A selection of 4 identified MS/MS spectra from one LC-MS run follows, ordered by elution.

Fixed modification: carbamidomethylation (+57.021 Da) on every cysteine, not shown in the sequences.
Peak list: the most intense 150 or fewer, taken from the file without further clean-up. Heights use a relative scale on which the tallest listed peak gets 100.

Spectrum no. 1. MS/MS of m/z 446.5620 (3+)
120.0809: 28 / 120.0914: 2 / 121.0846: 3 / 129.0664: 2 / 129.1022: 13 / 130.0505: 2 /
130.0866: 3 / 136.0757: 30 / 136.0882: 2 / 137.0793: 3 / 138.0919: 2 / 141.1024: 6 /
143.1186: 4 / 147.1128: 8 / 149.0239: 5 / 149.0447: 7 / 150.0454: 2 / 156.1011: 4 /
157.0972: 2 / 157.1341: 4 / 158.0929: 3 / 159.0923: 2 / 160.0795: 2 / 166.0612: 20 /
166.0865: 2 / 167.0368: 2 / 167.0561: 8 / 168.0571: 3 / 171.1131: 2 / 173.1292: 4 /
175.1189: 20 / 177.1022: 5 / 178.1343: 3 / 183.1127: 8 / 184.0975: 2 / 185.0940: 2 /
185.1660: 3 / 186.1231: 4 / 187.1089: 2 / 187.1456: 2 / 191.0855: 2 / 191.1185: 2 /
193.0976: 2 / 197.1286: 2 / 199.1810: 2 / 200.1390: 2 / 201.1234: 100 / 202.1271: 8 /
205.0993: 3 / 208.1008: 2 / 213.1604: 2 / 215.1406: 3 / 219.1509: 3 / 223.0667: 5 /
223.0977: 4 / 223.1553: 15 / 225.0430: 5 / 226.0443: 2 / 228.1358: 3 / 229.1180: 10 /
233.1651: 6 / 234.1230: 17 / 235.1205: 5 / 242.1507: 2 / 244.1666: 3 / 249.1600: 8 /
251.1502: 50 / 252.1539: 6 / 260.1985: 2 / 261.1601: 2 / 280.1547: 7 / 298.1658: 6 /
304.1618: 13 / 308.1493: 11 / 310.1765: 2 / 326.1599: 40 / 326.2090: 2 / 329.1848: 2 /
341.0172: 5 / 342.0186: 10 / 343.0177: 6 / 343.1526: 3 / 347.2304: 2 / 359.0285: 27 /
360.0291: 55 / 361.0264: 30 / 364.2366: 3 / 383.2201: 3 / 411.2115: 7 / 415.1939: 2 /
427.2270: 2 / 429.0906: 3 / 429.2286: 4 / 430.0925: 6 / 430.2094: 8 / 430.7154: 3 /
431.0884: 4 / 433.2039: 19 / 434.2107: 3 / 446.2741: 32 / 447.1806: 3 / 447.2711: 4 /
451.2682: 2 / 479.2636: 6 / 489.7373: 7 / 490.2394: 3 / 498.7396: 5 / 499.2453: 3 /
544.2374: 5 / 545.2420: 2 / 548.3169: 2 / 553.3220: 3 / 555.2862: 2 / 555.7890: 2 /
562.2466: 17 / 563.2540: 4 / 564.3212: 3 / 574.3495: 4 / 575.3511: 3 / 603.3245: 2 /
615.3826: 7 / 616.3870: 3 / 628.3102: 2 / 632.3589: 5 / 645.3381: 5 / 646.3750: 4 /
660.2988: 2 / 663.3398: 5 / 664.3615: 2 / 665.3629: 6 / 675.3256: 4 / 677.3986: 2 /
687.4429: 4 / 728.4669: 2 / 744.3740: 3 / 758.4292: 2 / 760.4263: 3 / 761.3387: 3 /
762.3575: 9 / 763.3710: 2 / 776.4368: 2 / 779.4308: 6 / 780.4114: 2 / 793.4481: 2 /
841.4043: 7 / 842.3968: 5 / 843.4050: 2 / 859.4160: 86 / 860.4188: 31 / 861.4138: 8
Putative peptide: DLLHPSLEEER
ID confidence: almost certain
Alternative assignments: nothing close
Theoretical neutral mass: 1336.6623 Da | Mass error: +1.4 ppm
Labelled peaks: 201.1234 (a2); 859.4160 (y7); 860.4188 (y7 isotope); 175.1189 (y1); 433.2039 (y3); 562.2466 (y4); 304.1618 (y2); 229.1180 (b2); 762.3575 (y6); 202.1271 (a2 isotope); 430.2094 (y7++); 489.7373 (y8-H2O++); 841.4043 (y7-H2O); 479.2636 (b4); 544.2374 (y4-H2O); 498.7396 (y8++); 842.3968 (y7-NH3); 645.3381 (b6-H2O); 663.3398 (b6); 675.3256 (y5); 563.2540 (y4 isotope); 499.2453 (y8++ isotope); 364.2366 (int. LLH); 158.0929 (y1-NH3); 430.7154 (y7++ isotope); 490.2394 (y8-H2O++ isotope); 434.2107 (y3 isotope); 451.2682 (a4); 555.7890 (y9++ isotope); 415.1939 (y3-H2O); 843.4050 (y7-NH3 isotope); 776.4368 (b7); 555.2862 (y9++); 545.2420 (y4-H2O isotope); 208.1008 (y3-H2O++)

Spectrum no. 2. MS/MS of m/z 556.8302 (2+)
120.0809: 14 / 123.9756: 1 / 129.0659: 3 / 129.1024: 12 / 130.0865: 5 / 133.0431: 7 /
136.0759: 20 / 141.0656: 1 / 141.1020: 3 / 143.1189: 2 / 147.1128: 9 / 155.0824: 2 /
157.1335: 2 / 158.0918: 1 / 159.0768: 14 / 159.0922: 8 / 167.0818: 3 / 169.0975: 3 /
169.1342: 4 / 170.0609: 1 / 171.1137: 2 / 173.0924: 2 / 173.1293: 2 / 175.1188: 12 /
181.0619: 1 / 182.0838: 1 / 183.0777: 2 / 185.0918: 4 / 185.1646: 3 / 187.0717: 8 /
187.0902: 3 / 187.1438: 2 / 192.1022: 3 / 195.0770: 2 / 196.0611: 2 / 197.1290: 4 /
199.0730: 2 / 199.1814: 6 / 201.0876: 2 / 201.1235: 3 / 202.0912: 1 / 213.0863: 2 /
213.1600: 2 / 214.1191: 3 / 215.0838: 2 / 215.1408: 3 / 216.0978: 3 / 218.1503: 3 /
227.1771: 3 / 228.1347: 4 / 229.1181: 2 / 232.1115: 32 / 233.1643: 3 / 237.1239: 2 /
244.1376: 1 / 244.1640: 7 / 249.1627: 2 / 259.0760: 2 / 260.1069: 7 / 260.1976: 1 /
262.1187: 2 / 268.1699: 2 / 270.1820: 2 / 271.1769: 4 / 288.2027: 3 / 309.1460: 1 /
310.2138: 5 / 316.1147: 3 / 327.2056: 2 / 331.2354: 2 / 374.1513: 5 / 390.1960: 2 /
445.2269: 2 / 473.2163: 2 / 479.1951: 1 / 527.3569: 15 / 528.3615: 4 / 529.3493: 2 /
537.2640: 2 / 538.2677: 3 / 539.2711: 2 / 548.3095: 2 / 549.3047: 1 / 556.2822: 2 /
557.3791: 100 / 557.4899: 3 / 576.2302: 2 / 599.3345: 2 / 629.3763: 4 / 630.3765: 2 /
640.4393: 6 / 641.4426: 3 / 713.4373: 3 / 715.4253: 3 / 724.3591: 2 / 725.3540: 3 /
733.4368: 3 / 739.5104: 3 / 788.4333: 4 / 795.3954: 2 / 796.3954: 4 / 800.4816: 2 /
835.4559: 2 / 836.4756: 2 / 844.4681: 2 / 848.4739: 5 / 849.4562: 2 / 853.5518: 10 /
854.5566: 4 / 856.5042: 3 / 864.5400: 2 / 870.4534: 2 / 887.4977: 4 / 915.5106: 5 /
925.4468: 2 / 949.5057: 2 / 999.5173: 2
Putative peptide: CVNVIPVIAK
ID confidence: almost certain
Alternative assignments: nothing close
Theoretical neutral mass: 1111.6424 Da | Mass error: +3.1 ppm
Labelled peaks: 232.1115 (a2); 527.3569 (y5); 129.1024 (y1-H2O); 853.5518 (y8); 147.1128 (y1); 133.0431 (a1); 260.1069 (b2); 640.4393 (y6); 130.0865 (y1-NH3); 374.1513 (b3); 310.2138 (int. VIP); 854.5566 (y8 isotope); 528.3615 (y5 isotope); 201.1235 (y2-NH3); 218.1503 (y2); 739.5104 (y7); 641.4426 (y6 isotope); 327.2056 (int. NVI); 473.2163 (b4); 445.2269 (a4); 331.2354 (y3); 548.3095 (prec-NH3++)

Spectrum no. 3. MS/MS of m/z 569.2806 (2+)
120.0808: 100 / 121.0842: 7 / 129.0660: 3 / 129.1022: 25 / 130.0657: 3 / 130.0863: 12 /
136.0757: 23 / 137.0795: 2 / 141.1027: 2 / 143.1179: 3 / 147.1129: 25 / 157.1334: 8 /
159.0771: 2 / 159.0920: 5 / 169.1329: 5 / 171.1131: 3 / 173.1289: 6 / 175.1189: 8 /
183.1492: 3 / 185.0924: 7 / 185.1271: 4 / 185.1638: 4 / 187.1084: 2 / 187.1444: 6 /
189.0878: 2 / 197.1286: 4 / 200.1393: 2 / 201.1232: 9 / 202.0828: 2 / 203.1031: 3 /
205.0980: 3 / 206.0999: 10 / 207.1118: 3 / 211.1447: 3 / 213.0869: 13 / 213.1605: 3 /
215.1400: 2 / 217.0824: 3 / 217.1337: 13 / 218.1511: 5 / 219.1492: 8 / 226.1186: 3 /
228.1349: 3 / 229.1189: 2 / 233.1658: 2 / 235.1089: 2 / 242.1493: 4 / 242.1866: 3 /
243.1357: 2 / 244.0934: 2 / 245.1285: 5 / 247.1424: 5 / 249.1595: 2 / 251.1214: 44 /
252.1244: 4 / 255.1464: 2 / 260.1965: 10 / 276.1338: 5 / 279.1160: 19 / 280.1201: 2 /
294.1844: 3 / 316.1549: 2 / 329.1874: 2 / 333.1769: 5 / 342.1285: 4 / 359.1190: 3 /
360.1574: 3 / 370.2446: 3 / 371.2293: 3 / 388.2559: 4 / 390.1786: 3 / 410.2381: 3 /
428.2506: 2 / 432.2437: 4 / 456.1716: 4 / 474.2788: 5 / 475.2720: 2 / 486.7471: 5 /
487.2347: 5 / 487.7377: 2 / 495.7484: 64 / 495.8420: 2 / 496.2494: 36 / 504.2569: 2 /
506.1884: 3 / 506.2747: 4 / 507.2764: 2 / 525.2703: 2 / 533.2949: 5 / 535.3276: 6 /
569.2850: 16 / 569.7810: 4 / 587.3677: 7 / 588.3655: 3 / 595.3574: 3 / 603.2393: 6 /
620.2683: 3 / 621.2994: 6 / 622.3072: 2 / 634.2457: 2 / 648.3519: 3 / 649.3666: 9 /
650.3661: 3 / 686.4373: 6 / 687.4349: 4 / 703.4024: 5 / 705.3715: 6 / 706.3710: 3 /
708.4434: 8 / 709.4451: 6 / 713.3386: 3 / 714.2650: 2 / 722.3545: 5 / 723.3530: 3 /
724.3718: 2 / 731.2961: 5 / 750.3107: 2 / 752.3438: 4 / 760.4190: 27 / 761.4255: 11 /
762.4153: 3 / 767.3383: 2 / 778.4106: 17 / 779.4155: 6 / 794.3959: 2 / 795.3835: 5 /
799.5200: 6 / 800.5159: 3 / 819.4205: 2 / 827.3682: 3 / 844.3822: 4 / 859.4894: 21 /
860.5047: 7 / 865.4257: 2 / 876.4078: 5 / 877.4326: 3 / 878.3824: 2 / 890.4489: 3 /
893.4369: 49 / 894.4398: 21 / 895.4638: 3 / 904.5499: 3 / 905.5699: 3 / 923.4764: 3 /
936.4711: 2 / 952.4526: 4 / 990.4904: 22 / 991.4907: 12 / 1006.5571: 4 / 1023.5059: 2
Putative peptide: FPDENFQIK
ID confidence: almost certain
Alternative assignments: nothing close
Theoretical neutral mass: 1136.5502 Da | Mass error: -3.1 ppm
Labelled peaks: 120.0808 (immonium F); 495.7484 (y8++); 893.4369 (y7); 496.2494 (y8++ isotope); 129.1022 (y1-H2O); 147.1129 (y1); 990.4904 (y8); 894.4398 (y7 isotope); 778.4106 (y6); 569.2850 (prec++); 217.1337 (a2); 213.0869 (int. PD); 130.0863 (y1-NH3); 991.4907 (y8 isotope); 260.1965 (y2); 649.3666 (y5); 185.0924 (int. PD-CO); 121.0842 (immonium F isotope); 603.2393 (b5); 535.3276 (y4); 779.4155 (y6 isotope); 486.7471 (y8-H2O++); 245.1285 (b2); 276.1338 (int. FQ); 876.4078 (y7-NH3); 487.2347 (y8-NH3++); 731.2961 (int. PDENFQ); 388.2559 (y3); 456.1716 (int. PDEN); 342.1285 (int. PDE); 242.1493 (int. QI); 506.1884 (int. DENF); 371.2293 (y3-NH3); 390.1786 (int. NFQ); 359.1190 (int. DEN); 242.1866 (y2-H2O); 370.2446 (y3-H2O); 650.3661 (y5 isotope); 360.1574 (b3); 750.3107 (b6); 487.7377 (y8-NH3++ isotope); 244.0934 (int. EN)

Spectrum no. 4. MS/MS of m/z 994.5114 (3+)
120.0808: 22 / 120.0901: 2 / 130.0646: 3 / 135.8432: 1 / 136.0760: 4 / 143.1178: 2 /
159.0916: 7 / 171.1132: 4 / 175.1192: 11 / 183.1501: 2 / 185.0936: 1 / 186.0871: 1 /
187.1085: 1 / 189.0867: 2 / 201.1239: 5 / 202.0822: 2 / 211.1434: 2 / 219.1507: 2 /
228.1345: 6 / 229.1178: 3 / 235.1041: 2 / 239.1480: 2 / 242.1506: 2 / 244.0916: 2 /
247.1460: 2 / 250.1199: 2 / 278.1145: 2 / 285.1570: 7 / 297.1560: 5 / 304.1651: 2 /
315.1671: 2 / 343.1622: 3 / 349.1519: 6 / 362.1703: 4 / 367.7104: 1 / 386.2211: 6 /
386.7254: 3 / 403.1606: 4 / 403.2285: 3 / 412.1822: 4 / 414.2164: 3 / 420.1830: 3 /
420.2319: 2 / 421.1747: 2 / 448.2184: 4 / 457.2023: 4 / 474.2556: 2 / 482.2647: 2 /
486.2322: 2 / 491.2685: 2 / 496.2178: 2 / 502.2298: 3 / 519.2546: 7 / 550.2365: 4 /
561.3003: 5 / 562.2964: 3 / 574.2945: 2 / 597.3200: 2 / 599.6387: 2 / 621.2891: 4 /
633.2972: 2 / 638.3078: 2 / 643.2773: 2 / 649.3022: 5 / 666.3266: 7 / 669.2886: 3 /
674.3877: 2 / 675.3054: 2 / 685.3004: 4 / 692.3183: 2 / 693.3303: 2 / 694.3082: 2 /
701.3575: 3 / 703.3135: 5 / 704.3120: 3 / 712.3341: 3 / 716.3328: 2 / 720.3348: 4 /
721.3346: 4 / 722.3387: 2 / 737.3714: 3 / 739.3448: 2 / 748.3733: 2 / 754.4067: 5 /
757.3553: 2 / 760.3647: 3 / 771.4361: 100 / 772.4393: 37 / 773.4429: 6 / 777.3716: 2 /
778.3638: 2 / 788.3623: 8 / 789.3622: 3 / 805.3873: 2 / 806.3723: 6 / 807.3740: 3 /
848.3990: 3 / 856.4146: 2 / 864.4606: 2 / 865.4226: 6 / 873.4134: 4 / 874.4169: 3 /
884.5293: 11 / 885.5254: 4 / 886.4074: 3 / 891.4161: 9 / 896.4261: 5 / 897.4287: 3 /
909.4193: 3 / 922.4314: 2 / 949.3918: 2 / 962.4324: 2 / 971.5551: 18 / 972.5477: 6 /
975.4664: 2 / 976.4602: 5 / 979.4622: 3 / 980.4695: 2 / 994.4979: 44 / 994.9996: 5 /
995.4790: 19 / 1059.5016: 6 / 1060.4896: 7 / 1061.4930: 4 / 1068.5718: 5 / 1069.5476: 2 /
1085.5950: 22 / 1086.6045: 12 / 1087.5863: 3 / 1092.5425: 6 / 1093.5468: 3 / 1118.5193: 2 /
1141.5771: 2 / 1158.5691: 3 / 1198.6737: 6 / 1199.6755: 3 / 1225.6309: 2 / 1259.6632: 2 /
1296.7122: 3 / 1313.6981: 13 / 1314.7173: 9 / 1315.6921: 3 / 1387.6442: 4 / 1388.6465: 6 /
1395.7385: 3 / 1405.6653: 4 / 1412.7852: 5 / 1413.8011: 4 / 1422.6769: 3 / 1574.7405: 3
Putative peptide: VANYAFAQNLNDTFVDLNSIPLSAVER
ID confidence: almost certain
Alternative assignments: nothing close
Theoretical neutral mass: 2980.4931 Da | Mass error: +6.5 ppm
Labelled peaks: 771.4361 (y7); 772.4393 (y7 isotope); 1085.5950 (y10); 120.0808 (immonium F); 971.5551 (y9); 1313.6981 (y12); 1086.6045 (y10 isotope); 884.5293 (y8); 175.1192 (y1); 519.2546 (b5); 666.3266 (b6); 285.1570 (b3); 1198.6737 (y11); 773.4429 (y7 2nd isotope); 228.1345 (int. NL); 1092.5425 (b10); 386.2211 (y7++); 865.4226 (b8); 349.1519 (int. ANY); 649.3022 (b6-NH3); 561.3003 (y5); 201.1239 (int. SI); 1068.5718 (y10-NH3); 297.1560 (int. LNS-H2O); 754.4067 (y7-NH3); 1412.7852 (y13); 136.0760 (immonium Y); 171.1132 (b2); 885.5254 (y8 isotope); 457.2023 (int. NLND); 362.1703 (int. FVD); 720.3348 (b7-NH3); 448.2184 (b4); 1405.6653 (b13-NH3); 1199.6755 (y11 isotope); 737.3714 (b7); 229.1178 (int. DL); 502.2298 (b5-NH3); 343.1622 (int. LND); 1395.7385 (y13-NH3); 979.4622 (b9); 848.3990 (b8-NH3); 386.7254 (y7++ isotope); 1093.5468 (b10 isotope); 1422.6769 (b13); 403.2285 (y3); 980.4695 (b9 isotope); 278.1145 (int. NY); 962.4324 (b9-NH3); 211.1434 (int. IP); 202.0822 (int. NS); 183.1501 (int. IP-CO); 674.3877 (y6); 247.1460 (int. FV); 315.1671 (int. LNS); 143.1178 (a2); 304.1651 (y2); 496.2178 (int. NYAF); 219.1507 (int. FV-CO); 250.1199 (int. NY-CO); 186.0871 (int. AN)

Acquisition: The digest was prepared with trypsin. Which instrument and fragmentation? LTQ Orbitrap and HCD.